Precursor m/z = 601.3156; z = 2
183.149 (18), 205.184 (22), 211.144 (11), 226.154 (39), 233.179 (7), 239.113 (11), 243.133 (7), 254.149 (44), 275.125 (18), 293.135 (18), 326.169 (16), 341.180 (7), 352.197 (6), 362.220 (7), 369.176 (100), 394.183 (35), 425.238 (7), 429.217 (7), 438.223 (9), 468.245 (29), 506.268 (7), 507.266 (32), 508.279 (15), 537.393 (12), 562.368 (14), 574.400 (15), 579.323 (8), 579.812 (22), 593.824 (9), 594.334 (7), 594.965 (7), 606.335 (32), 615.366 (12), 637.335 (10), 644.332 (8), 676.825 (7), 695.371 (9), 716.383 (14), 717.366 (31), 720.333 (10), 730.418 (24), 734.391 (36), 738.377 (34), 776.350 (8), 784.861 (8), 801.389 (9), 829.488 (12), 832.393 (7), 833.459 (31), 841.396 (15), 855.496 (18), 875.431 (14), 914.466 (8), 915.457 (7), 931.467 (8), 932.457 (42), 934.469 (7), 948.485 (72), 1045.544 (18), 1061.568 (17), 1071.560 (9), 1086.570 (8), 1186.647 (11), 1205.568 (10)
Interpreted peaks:
mz,ion
293.135,y2+
394.183,y3+
507.266,y4+
606.335,y5+
734.391,y6+
833.459,y7+
948.485,y8+
1061.568,y9+
254.149,b2+
369.176,b3+
468.245,b4+
695.371,b6+
275.125,y2-H2O+
716.383,y6-H2O+
717.366,y6-NH3+
931.467,y8-NH3+
226.154,a2+
341.180,a3+
239.113,internal TH
352.197,internal ITH
Sequence: [+43.0058]-PIDVQVITHH (0.99)
Molecular formula: C53H84N16O16
Calculated monoisotopic mass: 1200.6251 Da
Intensity explained: 52%
Backbone bonds with an ion: 8 of 9
From protein: Actin-related protein 3 (ACTR3, P61158)
Position in protein: 362-371
Protein's organism: Homo sapiens
Observed mass: 1200.617 Da
Residues the ladder does not order: none

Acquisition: Sample species: Homo sapiens. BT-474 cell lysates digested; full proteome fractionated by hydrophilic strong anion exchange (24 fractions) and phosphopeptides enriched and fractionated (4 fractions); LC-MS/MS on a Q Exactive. Sample conditions: strain: BT-474; material: cultured breast cancer cells; extract: full proteome, hydrophilic strong anion exchange fractionation; fraction: 10. The fragmentation method was HCD.